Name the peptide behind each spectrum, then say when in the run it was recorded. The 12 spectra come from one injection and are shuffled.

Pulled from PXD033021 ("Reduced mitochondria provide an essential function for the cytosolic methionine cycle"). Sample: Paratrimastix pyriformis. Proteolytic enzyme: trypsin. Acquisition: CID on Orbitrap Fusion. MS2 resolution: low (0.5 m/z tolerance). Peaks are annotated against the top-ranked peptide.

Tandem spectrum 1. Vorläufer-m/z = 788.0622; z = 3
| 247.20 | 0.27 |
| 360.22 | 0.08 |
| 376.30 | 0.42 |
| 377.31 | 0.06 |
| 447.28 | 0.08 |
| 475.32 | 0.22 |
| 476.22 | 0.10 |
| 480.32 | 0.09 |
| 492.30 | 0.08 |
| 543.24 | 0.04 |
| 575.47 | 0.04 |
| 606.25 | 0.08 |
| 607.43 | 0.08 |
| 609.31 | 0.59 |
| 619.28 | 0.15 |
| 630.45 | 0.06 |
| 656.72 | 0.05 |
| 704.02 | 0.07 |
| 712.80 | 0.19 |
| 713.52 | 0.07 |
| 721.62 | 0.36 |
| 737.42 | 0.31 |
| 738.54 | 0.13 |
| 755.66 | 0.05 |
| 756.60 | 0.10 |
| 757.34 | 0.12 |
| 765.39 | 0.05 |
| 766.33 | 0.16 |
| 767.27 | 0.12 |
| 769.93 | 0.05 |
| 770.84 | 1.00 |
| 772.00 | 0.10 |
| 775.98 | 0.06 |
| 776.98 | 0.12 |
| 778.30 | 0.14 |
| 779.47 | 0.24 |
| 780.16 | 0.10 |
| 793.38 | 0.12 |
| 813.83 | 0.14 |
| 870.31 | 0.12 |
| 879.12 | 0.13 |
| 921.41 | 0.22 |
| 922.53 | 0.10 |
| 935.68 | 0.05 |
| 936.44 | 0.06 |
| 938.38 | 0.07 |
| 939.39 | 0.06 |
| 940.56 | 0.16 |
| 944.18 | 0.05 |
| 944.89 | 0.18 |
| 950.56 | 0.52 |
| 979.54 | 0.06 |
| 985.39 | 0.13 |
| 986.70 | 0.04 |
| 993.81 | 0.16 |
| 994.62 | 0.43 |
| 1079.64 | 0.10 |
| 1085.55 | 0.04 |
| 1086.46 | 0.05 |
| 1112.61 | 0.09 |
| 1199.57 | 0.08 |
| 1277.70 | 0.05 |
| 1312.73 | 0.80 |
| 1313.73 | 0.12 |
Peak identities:
376.30  y1
475.32  y2
606.25  y3
778.30  y5
938.38  y6
1085.55  y7
543.24  y7^2+
813.83  y12^2+
492.30  b2
737.42  b5
575.47  b9^2+
1277.70  b10
879.12  b14^2+
944.89  b15^2+
993.81  b16^2+
630.45  b10-18^2+
704.02  b11-18^2+
721.62  y10^2+ or y4
921.41  b7 or y6-17
985.39  y16^2+ or b16-18^2+
377.31  y1 isotope
738.54  b5 isotope
Proposed sequence: (tmt)-YVSGTPSPMQFC(cam)GDMVK(tmt)
ID confidence: 0.99
Alternatives: -
RT: 116.8 min

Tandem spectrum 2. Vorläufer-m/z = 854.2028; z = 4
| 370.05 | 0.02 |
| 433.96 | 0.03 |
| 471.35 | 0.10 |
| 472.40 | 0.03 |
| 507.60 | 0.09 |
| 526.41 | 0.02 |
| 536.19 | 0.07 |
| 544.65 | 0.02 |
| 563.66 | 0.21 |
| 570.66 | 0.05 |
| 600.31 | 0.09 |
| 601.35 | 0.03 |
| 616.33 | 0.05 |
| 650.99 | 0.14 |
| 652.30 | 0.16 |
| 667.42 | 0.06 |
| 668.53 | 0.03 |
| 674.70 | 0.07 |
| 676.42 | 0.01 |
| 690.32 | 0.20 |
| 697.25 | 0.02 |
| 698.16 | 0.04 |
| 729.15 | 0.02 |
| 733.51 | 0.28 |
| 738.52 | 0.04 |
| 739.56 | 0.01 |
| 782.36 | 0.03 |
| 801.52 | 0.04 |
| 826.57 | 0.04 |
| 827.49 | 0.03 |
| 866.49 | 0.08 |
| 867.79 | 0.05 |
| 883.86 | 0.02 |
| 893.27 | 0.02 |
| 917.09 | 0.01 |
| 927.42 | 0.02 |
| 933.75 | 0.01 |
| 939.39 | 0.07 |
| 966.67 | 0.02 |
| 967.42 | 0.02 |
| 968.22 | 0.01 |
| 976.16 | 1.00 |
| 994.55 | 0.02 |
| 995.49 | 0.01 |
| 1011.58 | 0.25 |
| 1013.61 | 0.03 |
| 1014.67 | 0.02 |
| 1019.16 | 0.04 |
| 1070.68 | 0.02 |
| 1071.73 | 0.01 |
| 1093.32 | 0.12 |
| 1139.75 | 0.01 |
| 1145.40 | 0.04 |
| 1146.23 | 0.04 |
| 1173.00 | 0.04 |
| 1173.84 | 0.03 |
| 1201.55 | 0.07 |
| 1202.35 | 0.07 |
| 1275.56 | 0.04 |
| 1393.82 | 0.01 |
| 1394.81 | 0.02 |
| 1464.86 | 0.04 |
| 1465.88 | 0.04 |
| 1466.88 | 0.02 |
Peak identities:
600.31  y5
563.66  y8^2+
690.32  y11^2+
1465.88  y12
733.51  y12^2+
826.57  y13^2+
650.99  y16^3+
471.35  b3
667.42  b5
738.52  b6
866.49  b7
1013.61  b8
507.60  b8^2+
1464.86  b12
472.40  b3 isotope
601.35  y5 isotope
668.53  b5 isotope
739.56  b6 isotope
1014.67  b8 isotope
1466.88  y12 isotope
Proposed sequence: (tmt)-GAIPVAQFGC(cam)YAPSNWSPGVPAK(tmt)PNVDR
ID confidence: 0.99
Alternatives: -
RT: 125.0 min

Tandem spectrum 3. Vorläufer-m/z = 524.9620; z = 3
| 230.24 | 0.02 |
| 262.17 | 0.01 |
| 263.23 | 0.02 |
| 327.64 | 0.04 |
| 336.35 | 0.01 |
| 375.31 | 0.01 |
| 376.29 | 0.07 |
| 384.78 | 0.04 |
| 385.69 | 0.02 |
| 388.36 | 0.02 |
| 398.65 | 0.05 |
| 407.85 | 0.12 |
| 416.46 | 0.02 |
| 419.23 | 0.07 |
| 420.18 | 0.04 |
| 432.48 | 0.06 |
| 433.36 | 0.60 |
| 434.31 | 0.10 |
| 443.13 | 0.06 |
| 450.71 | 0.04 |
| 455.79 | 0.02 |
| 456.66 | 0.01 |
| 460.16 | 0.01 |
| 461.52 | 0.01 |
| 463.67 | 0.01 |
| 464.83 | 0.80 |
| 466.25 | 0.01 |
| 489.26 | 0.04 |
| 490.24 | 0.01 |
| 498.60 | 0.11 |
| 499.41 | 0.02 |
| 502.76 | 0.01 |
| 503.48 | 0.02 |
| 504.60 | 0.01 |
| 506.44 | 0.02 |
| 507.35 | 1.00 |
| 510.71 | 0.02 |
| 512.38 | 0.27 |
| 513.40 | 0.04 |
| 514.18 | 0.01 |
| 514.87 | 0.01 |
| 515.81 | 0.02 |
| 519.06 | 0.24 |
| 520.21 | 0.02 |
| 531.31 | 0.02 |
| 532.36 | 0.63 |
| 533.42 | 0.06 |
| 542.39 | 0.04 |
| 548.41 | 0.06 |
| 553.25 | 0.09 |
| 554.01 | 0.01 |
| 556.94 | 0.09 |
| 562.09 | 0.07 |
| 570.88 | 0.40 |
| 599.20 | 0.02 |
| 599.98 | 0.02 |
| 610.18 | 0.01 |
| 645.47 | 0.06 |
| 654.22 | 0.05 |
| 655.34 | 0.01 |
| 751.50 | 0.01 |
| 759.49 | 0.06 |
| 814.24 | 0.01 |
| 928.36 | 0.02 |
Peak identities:
376.29  y1
433.36  y2
532.36  y3
645.47  y4
759.49  y5
510.71  y7^2+
553.25  b2
654.22  b3
327.64  b3^2+
407.85  b4^2+
464.83  b5^2+
570.88  b7^2+
398.65  b4-18^2+
512.38  b6-18^2+
519.06  p-18^3+
434.31  y2 isotope
533.42  y3 isotope
655.34  b3 isotope
Proposed sequence: (tmt)-WHTC(cam)NIVGK(tmt)
ID confidence: 0.99
Alternatives: -
RT: 71.9 min

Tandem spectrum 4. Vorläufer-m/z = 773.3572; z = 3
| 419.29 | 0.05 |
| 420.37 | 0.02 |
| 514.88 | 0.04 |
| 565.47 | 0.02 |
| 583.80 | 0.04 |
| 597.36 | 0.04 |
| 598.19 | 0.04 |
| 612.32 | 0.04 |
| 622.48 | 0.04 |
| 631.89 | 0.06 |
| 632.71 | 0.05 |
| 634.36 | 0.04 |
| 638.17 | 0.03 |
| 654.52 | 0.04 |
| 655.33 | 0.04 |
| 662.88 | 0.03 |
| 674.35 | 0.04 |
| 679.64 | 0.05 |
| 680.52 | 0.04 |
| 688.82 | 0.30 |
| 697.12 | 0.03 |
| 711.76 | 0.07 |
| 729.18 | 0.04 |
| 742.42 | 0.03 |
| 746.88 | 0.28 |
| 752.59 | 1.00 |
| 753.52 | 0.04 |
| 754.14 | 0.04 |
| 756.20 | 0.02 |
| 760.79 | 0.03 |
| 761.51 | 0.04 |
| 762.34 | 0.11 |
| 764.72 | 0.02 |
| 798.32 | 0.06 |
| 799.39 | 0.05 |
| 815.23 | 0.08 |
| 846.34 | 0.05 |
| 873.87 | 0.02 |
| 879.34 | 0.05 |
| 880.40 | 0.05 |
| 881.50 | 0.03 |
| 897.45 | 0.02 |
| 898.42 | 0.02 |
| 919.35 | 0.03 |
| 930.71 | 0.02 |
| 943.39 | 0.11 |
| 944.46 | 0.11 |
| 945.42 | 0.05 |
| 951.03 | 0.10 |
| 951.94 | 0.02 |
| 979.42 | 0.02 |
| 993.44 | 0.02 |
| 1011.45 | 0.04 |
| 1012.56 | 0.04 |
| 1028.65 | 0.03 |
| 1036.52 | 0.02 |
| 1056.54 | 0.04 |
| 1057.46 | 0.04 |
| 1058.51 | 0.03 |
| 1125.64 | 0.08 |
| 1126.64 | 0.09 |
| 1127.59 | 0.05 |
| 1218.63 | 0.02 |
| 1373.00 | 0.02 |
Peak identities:
419.29  y3
798.32  y6
897.45  y7
1011.45  y8
1125.64  y9
631.89  y10^2+
688.82  y11^2+
943.39  b6
1056.54  b7
597.36  b8^2+
654.52  b9^2+
Proposed sequence: (tmt)-M(ox)AYC(cam)GDLHNNVTYDLMR
ID confidence: 0.99
Alternatives: -
RT: 89.3 min

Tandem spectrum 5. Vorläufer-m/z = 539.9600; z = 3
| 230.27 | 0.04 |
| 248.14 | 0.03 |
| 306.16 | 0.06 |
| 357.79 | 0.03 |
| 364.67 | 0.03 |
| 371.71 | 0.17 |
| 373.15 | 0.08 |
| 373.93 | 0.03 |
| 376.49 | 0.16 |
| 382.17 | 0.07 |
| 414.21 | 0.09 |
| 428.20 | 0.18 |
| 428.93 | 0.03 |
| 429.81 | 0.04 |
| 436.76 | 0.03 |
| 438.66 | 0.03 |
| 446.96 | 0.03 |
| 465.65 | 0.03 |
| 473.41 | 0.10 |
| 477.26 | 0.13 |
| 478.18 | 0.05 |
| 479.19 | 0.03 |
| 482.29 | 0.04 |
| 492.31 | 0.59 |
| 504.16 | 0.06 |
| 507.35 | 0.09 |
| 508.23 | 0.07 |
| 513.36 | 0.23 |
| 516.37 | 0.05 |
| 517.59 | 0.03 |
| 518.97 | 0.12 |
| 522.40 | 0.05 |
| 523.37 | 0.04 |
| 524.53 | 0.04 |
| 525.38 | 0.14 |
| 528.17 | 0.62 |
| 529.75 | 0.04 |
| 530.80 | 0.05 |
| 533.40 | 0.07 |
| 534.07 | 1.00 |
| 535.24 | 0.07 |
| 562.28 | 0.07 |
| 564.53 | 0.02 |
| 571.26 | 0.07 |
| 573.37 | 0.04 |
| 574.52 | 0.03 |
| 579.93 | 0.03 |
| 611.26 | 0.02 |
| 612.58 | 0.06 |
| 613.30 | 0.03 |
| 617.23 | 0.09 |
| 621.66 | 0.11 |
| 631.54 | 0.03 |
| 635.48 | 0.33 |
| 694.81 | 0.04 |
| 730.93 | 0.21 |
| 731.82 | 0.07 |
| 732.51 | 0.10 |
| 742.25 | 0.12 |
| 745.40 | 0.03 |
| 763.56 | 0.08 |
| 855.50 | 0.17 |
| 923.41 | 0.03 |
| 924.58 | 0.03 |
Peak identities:
376.49  y1
477.26  y2
635.48  y4
763.56  y5
482.29  b2
611.26  b3
742.25  b4
371.71  b4^2+
855.50  b5
428.20  b5^2+
492.31  b6^2+
516.37  y3-18
478.18  y2 isotope
Proposed sequence: (tmt)-DHEMIQTGTK(tmt)
ID confidence: 0.99
Alternatives: -
RT: 52.7 min

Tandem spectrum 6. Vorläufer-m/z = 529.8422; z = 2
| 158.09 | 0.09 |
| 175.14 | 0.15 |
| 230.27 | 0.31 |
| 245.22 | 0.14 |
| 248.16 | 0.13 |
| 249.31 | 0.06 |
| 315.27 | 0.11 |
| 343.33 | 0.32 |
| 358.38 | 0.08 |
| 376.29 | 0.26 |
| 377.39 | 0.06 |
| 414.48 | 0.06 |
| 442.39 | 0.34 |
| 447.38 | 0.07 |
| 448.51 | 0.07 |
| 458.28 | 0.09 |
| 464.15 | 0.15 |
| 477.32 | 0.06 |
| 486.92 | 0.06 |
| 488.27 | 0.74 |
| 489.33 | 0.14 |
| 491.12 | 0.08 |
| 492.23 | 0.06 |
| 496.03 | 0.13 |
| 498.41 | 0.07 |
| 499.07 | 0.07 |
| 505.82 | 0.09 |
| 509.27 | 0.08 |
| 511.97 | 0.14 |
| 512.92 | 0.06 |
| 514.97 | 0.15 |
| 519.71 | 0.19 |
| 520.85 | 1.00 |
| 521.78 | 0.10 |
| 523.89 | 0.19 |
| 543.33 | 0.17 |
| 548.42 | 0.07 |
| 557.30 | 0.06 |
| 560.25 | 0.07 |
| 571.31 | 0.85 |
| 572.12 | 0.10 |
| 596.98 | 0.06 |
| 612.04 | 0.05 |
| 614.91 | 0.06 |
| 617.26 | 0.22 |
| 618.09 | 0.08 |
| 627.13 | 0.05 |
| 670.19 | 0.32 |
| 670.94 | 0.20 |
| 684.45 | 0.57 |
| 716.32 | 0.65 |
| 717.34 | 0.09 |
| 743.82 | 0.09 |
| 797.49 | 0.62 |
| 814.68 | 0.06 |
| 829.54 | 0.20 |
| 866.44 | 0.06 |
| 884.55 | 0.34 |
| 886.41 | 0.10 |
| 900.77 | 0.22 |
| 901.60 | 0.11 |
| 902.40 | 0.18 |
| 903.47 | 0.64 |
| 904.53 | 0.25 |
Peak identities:
175.14  y1
488.27  y4
617.26  y5
716.32  y6
343.33  b1
442.39  b2
571.31  b3
684.45  b4
797.49  b5
884.55  b6
158.09  y1-17
866.44  b6-18
315.27  a1
543.33  a3
520.85  p-18^2+
489.33  y4 isotope
572.12  b3 isotope
618.09  y5 isotope
717.34  y6 isotope
Proposed sequence: (tmt)-LVELLSR
ID confidence: 0.98
Alternatives: -
RT: 108.6 min

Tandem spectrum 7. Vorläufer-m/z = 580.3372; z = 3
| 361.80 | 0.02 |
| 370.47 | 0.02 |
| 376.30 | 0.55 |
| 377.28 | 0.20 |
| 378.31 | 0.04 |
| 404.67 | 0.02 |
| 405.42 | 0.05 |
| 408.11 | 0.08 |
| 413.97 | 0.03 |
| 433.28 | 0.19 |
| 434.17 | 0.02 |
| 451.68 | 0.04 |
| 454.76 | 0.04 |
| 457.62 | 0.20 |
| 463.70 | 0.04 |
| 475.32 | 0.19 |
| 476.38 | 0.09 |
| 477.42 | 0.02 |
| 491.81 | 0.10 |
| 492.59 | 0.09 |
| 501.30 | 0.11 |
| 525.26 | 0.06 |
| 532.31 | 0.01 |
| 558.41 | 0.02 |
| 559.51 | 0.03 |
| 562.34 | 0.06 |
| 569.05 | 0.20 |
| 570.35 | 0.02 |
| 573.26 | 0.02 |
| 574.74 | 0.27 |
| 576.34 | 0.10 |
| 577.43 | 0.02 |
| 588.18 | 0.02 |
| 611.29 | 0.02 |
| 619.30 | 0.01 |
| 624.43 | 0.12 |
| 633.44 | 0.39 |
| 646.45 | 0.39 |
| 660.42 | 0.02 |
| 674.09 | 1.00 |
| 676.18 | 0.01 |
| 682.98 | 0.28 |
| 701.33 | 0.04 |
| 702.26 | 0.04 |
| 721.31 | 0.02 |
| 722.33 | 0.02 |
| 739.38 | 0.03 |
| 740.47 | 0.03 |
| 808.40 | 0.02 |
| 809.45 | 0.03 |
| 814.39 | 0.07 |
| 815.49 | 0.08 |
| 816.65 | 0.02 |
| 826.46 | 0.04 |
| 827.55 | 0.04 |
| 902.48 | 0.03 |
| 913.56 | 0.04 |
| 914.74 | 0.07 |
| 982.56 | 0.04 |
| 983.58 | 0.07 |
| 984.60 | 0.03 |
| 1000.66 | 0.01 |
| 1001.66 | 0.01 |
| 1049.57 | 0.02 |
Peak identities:
376.30  y1
475.32  y2
739.38  y4
826.46  y5
413.97  y5^2+
701.33  b4
814.39  b5
913.56  b6
457.62  b6^2+
491.81  b7-18^2+
576.34  y3 or y8^2+
574.74  p-18^3+
377.28  y1 isotope
Proposed sequence: (tmt)-DQDLIVSYTVK(tmt)
ID confidence: 0.99
Alternatives: -
RT: 108.9 min

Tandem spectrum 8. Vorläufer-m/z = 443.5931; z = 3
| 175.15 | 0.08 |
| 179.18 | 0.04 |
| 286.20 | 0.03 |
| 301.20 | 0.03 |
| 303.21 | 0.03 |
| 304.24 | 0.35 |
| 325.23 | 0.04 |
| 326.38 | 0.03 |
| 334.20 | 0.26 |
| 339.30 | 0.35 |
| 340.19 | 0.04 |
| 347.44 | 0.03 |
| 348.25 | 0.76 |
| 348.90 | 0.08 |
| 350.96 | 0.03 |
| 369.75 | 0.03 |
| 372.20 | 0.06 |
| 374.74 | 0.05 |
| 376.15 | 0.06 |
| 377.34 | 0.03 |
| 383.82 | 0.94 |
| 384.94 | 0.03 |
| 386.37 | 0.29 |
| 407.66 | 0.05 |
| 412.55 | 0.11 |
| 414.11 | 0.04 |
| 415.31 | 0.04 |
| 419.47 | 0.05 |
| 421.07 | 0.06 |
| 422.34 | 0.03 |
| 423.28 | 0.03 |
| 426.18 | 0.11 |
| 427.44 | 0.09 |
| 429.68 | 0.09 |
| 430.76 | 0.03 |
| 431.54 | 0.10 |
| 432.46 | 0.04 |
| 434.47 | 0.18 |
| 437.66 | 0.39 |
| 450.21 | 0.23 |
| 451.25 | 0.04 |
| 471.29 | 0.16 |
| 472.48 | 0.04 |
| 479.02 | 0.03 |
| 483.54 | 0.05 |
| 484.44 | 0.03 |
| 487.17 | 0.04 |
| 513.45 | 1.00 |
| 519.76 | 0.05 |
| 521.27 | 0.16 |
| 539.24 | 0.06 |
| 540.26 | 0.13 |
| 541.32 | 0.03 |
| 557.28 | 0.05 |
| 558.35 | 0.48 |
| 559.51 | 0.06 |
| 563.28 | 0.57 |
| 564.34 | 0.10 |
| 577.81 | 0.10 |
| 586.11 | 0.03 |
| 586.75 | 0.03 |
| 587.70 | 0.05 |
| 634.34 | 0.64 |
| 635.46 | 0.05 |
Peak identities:
175.15  y1
303.21  y2
450.21  y3
563.28  y4
634.34  y5
386.37  y6^2+
429.68  y7^2+
301.20  b1
372.20  b2
471.29  b3
558.35  b4
348.25  b5^2+
383.82  b6^2+
577.81  b9^2+
540.26  b4-18
339.30  b5-18^2+
437.66  p-18^3+
451.25  y3 isotope
472.48  b3 isotope
541.32  b4-18 isotope
559.51  b4 isotope
564.34  y4 isotope
635.46  y5 isotope
Proposed sequence: (tmt)-AAVSHALFQR
ID confidence: 0.99
Alternatives: -
RT: 62.2 min

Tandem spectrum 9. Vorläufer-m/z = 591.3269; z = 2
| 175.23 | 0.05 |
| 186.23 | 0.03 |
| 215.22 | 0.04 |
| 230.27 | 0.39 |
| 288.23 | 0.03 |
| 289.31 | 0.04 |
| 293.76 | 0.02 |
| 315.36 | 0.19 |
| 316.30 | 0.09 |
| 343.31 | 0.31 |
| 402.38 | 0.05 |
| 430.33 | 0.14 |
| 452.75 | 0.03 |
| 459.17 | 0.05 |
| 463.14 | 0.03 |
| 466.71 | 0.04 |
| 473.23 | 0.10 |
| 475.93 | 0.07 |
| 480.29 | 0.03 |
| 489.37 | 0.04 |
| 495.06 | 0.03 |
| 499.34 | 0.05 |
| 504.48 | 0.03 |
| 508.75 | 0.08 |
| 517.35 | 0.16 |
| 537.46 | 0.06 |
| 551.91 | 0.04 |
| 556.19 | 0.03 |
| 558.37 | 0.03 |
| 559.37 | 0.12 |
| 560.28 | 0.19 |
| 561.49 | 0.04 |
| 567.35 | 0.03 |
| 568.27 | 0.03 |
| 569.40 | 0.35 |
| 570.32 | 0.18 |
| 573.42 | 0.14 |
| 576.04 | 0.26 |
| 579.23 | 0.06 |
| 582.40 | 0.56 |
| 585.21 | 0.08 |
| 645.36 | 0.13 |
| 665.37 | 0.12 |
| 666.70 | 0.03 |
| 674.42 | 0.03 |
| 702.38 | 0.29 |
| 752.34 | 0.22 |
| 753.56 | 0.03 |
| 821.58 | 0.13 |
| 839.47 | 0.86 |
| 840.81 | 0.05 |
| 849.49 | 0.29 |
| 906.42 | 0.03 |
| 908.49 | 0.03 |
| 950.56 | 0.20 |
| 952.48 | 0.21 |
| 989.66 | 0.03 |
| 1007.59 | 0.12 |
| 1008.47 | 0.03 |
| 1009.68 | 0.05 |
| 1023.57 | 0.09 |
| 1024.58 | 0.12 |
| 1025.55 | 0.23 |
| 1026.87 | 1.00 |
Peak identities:
175.23  y1
480.29  y4
665.37  y7
752.34  y8
839.47  y9
343.31  b1
430.33  b2
517.35  b3
645.36  b5
702.38  b6
849.49  b7
950.56  b8
1007.59  b9
215.22  y2-17
499.34  b3-18
989.66  b9-18
315.36  a1
402.38  a2
489.37  a3
674.42  a6
582.40  p-18^2+
1008.47  b9 isotope
Proposed sequence: (tmt)-LSSAGGFTGR
ID confidence: 0.99
Alternatives: -
RT: 67.2 min

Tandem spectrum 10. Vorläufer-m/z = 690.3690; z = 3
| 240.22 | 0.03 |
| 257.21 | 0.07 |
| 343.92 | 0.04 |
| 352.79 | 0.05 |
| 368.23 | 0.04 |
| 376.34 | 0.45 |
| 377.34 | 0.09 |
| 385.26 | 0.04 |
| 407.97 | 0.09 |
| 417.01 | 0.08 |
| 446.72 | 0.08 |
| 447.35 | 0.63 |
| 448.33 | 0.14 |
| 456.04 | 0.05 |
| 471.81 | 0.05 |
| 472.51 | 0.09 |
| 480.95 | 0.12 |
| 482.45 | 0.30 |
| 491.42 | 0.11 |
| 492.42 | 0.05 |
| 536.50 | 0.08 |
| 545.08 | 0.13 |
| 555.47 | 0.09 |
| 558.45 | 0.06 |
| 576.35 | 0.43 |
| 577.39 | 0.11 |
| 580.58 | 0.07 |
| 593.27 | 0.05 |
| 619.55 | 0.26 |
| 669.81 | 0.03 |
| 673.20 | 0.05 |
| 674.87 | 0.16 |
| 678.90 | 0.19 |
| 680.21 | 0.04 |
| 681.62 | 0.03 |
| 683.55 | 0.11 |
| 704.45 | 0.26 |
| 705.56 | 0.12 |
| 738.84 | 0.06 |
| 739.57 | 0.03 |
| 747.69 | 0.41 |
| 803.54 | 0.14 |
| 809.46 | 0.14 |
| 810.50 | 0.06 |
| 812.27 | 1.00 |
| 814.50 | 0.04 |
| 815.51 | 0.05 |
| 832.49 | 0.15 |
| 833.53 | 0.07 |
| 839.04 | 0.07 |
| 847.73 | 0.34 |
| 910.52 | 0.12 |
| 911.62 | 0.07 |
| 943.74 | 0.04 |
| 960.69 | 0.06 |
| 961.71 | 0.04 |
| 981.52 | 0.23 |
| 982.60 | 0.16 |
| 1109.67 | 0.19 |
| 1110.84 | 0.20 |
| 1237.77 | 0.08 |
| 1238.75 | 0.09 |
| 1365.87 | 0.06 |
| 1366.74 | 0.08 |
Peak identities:
376.34  y1
447.35  y2
576.35  y3
704.45  y4
352.79  y4^2+
832.49  y5
417.01  y5^2+
960.69  y6
480.95  y6^2+
545.08  y7^2+
580.58  y8^2+
593.27  b3
809.46  b5
910.52  b6
981.52  b7
491.42  b7^2+
1109.67  b8
555.47  b8^2+
1237.77  b9
619.55  b9^2+
1365.87  b10
683.55  b10^2+
747.69  b11^2+
812.27  b12^2+
847.73  b13^2+
558.45  y3-18
814.50  y5-18
815.51  y5-17
482.45  b7-18^2+
377.34  y1 isotope
448.33  y2 isotope
577.39  y3 isotope
705.56  y4 isotope
810.50  b5 isotope
833.53  y5 isotope
911.62  b6 isotope
961.71  y6 isotope
982.60  b7 isotope
Proposed sequence: (tmt)-YVTSETAQQQQEAK(tmt)
ID confidence: 0.99
Alternatives: -
RT: 61.5 min

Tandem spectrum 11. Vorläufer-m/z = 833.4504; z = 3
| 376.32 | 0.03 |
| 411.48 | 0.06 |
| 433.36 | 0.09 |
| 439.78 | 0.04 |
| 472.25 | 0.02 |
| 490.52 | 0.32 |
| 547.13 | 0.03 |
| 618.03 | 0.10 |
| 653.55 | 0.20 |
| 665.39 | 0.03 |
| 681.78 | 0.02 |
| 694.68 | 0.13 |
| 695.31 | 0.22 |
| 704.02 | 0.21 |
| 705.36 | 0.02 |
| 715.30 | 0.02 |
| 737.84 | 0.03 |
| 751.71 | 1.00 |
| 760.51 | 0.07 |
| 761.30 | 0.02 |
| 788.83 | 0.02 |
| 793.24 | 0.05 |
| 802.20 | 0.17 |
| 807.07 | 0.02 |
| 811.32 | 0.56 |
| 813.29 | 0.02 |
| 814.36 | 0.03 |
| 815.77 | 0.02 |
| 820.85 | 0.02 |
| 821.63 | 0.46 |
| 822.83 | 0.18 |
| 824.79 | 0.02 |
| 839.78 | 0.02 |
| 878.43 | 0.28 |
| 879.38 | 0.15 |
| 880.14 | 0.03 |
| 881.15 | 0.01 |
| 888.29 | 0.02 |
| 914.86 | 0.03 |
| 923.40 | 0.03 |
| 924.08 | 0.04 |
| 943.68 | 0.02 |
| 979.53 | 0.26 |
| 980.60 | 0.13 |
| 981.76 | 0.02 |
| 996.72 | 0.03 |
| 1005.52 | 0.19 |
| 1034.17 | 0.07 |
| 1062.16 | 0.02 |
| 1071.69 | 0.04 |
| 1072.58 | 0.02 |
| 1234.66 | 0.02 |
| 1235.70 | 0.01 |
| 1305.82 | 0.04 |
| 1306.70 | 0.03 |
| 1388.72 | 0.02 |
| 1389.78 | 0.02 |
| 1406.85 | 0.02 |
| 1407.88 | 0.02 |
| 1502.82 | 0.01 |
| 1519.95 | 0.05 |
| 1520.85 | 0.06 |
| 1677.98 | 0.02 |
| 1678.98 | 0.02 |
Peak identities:
376.32  y1
433.36  y2
490.52  y3
653.55  y4
821.63  y6
411.48  y6^2+
878.43  y7
439.78  y7^2+
979.53  y8
547.13  y9^2+
943.68  b6
1071.69  b7
618.03  b8^2+
1305.82  b9
1406.85  b10
704.02  b10^2+
1519.95  b11
760.51  b11^2+
811.32  b12^2+
1677.98  b13
1389.78  b10-17
695.31  b10-18^2+
751.71  b11-18^2+
802.20  b12-18^2+
879.38  y7 isotope
980.60  y8 isotope
1072.58  b7 isotope
1306.70  b9 isotope
1407.88  b10 isotope
1678.98  b13 isotope
Proposed sequence: (tmt)-ALWDVEQYATITGPAYGGK(tmt)
ID confidence: 0.99
Alternatives: -
RT: 143.0 min

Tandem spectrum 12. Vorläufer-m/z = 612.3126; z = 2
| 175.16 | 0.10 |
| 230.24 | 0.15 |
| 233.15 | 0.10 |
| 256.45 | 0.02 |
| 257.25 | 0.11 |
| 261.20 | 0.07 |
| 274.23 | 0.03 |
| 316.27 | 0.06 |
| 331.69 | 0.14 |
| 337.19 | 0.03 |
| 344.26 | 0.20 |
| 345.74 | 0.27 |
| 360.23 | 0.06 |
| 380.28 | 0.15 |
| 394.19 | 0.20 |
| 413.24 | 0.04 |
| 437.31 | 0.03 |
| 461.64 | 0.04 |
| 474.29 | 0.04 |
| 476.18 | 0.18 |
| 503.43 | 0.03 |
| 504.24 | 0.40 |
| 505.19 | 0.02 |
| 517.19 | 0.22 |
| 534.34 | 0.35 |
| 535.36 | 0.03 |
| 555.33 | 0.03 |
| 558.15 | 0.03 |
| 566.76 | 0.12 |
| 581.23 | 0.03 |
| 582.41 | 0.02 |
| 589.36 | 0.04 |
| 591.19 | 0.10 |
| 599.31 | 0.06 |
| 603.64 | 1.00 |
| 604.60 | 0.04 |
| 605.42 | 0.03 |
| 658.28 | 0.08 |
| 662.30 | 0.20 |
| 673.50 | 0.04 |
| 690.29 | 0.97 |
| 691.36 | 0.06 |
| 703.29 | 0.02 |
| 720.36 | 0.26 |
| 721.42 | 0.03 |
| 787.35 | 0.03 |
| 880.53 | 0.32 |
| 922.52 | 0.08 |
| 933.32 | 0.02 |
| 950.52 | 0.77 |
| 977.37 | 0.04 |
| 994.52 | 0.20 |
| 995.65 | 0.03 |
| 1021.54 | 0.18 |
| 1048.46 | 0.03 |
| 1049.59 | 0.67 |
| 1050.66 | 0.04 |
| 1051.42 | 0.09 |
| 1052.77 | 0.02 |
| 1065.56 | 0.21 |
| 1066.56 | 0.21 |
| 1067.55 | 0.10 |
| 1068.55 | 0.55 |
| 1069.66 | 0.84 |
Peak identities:
175.16  y1
274.23  y2
437.31  y3
534.34  y4
720.36  y5
880.53  y6
344.26  b1
504.24  b2
690.29  b3
787.35  b4
950.52  b5
1049.59  b6
257.25  y2-17
703.29  y5-17
316.27  a1
476.18  a2
662.30  a3
922.52  a5
1021.54  a6
603.64  p-18^2+
505.19  b2 isotope
535.36  y4 isotope
691.36  b3 isotope
721.42  y5 isotope
1050.66  b6 isotope
Proposed sequence: (tmt)-NC(cam)WPYVR
ID confidence: 0.99
Alternatives: -
RT: 77.3 min